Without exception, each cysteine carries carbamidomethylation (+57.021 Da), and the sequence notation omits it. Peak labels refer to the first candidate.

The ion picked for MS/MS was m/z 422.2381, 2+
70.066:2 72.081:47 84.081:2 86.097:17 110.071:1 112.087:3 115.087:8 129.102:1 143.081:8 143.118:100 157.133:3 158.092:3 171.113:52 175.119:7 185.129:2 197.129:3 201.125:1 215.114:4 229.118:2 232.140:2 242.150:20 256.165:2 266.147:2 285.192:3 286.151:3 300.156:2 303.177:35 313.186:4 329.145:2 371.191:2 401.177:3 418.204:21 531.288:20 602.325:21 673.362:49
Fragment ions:
175.119 y1
232.140 y2
303.177 y3
418.204 y4
531.288 y5
266.147 y5^2
602.325 y6
673.362 y7
171.113 b2
242.150 b3
313.186 b4
158.092 y1-NH3
215.114 y2-NH3
286.151 y3-NH3
401.177 y4-NH3
143.118 a2
285.192 a4
115.087 int(AA-CO)
143.081 int(AA)
157.133 int(AI-CO)
185.129 int(AI)
201.125 int(ID-CO)
229.118 int(ID)
256.165 int(AAI)
300.156 int(AID)
371.191 int(AAID)
72.081 V immonium
86.097 L/I immonium
112.087 R-NH3 immonium
Peptide matches:
1. AVAAIDAGR	very strong
Modified residues: none
Elemental formula: C35H62N12O12
Share of listed intensity explained: 98%
Bond coverage: 7 of 8
Precursor neutral mass: 842.462 Da
Order not shown by the fragments: A1-V2

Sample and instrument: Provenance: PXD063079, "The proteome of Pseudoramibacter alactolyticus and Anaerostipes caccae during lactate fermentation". The study covers Anaerostipes caccae and Pseudoramibacter alactolyticus. Sample conditions: material: cells; time: mid-exponential phase. Digest: trypsin. Note that the data were acquired on Q Exactive with HCD fragmentation.